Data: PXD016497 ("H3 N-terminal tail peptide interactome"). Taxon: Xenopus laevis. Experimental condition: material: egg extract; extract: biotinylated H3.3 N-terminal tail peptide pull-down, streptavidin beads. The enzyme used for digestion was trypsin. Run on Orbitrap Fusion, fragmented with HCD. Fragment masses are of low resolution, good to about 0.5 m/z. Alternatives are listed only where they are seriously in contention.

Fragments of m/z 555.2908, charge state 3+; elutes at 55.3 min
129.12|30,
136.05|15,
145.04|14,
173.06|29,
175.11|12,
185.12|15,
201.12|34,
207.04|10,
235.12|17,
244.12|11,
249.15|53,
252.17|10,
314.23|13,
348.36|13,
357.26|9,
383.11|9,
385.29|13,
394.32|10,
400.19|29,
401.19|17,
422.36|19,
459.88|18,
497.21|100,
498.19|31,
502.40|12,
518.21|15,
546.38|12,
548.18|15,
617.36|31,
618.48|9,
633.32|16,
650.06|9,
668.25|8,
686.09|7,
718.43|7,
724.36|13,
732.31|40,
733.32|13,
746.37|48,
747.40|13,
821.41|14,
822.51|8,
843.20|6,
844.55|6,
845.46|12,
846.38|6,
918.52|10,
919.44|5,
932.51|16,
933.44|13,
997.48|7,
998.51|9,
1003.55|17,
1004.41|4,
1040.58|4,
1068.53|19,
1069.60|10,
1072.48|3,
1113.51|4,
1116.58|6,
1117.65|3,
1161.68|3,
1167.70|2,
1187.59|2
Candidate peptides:
* M(+15.99)SIEALASLDGDLKGK, 0.99
Mods: oxidation on M1
Error: +0.4 ppm
Bond coverage: 6 of 15
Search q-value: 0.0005
Measured neutral mass: 1662.851 Da
Stretches of unproven order: M1-S2, I3-E4, A7-S8, L9-D10, G11-K16
Fragment annotation:
m/z 732.31: b7 or y7
m/z 617.36: y6
m/z 129.12: y1-H2O
m/z 235.12: b2
m/z 1003.55: y10
m/z 932.51: y9 or b9
m/z 633.32: a6
m/z 548.18: b5
m/z 314.23: y3-H2O
m/z 845.46: y8
m/z 502.40: y10 2+
m/z 207.04: a2
m/z 618.48: y6 M+1
m/z 846.38: y8 M+1
m/z 1116.58: y11
m/z 1004.41: y10 M+1
m/z 1117.65: y11 M+1
m/z 1187.59: y12